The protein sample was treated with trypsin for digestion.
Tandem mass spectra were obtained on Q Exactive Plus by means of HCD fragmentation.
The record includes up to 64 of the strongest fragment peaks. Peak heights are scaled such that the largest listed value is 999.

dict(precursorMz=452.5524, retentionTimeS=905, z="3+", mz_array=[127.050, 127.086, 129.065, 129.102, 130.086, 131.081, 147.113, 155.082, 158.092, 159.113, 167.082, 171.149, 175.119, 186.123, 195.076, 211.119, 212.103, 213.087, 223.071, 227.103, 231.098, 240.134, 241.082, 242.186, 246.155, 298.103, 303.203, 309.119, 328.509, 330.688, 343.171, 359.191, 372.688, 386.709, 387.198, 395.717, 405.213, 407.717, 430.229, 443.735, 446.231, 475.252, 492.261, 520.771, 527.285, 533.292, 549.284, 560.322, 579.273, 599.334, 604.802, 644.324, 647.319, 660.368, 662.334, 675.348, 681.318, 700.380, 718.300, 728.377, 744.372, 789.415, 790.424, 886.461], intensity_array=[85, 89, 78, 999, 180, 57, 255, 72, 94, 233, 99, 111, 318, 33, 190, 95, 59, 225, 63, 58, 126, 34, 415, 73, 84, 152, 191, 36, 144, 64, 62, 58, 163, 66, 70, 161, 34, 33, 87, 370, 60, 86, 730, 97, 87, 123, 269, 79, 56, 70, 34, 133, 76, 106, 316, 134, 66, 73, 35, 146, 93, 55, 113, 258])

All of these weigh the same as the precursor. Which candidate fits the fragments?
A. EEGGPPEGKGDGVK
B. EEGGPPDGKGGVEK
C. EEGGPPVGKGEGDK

Choice A, EEGGPPEGKGDGVK. Matching the b and y ions to the spectrum gives 11 for A, 7 for B and 7 for C.

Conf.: high
Annotation:
| m/z | ion |
|---|---|
| 129.102 | y1-H2O |
| 130.086 | y1-NH3 |
| 147.113 | y1 |
| 212.103 | int(GGP) |
| 231.098 | a2 |
| 241.082 | b2-H2O |
| 298.103 | b3-H2O |
| 303.203 | y3 |
| 330.688 | y7(2+) |
| 443.735 | y9(2+) |
| 475.252 | y5 |
| 492.261 | y10(2+) |
| 520.771 | y11(2+) |
| 549.284 | y12(2+) |
| 604.802 | y13-H2O(2+) |
| 660.368 | y7 |
| 789.415 | y8 |
| 886.461 | y9 |